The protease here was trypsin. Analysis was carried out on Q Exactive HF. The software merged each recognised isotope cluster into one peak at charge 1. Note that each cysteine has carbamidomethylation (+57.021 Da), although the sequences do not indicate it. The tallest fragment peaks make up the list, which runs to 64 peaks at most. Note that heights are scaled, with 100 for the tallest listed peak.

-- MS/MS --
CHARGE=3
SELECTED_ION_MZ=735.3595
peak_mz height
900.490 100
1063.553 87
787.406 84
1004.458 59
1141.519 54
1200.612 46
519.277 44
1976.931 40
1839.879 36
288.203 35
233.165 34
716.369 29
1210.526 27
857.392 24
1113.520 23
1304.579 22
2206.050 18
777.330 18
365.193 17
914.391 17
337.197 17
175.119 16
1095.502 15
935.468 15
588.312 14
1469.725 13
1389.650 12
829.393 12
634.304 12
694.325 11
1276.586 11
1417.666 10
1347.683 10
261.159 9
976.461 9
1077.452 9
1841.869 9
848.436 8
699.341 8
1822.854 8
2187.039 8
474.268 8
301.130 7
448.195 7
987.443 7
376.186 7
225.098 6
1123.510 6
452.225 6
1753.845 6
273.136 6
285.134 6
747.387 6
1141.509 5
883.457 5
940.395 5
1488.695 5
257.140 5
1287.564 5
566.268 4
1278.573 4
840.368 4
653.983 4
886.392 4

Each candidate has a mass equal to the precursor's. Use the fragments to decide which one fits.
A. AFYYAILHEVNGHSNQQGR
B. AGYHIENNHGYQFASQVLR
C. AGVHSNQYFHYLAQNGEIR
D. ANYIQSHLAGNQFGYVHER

Answer: C

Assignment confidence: very strong, 99%
Peaks accounted for: y1 175.119 | int. HS 225.098 | int. FH-CO 257.140 | int. HY-CO 273.136 | int. FH 285.134 | y2 288.203 | int. HY 301.130 | a4 337.197 | b4 365.193 | int. YFH 448.195 | b5 452.225 | y4 474.268 | b6 566.268 | y5 588.312 | b7 694.325 | y6-NH3 699.341 | y6 716.369 | y7 787.406 | a8 829.393 | b8-NH3 840.368 | b8 857.392 | y8-NH3 883.457 | y8 900.490 | a9 976.461 | b9 1004.458 | y9 1063.553 | a10 1113.520 | b10-H2O 1123.510 | b10 1141.519 | y10 1200.612 | a11 1276.586 | b11-NH3 1287.564 | b11 1304.579 | y11 1347.683 | b12 1417.666 | b13 1488.695 | y15-NH3 1822.854 | y15 1839.879 | y16 1976.931